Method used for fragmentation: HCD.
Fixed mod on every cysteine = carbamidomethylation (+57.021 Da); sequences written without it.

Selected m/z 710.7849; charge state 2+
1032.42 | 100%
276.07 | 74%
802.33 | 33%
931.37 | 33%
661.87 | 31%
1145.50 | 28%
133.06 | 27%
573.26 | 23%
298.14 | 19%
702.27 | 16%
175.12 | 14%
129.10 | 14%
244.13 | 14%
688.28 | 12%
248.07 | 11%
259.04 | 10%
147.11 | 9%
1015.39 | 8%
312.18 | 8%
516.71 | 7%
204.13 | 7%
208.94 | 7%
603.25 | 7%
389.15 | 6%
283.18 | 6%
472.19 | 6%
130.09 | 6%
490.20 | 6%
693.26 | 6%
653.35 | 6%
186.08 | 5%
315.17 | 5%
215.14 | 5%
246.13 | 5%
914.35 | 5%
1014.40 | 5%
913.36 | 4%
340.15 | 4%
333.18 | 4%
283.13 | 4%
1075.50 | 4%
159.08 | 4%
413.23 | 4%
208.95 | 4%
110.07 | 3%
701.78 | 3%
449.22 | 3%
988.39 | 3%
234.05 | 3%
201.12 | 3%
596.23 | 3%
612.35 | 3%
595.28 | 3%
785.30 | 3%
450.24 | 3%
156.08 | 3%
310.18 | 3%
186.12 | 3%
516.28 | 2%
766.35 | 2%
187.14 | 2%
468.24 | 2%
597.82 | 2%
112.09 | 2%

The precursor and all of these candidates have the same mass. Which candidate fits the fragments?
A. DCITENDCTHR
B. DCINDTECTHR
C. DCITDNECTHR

Candidate A.

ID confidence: very strong, 99%
Annotated peaks: 1032.42 (y8), 276.07 (b2), 802.33 (y6), 931.37 (y7), 1145.50 (y9), 573.26 (y4), 702.27 (p-NH3 2+), 175.12 (y1), 688.28 (y5), 248.07 (a2), 1015.39 (y8-NH3), 312.18 (y2), 516.71 (y8 2+), 389.15 (b3), 472.19 (b4-H2O), 490.20 (b4), 215.14 (IT internal), 914.35 (y7-NH3), 1014.40 (y8-H2O), 913.36 (y7-H2O), 413.23 (y3), 110.07 (imm. H), 701.78 (p-H2O 2+), 785.30 (y6-NH3), 187.14 (IT-CO internal), 112.09 (imm. R-NH3)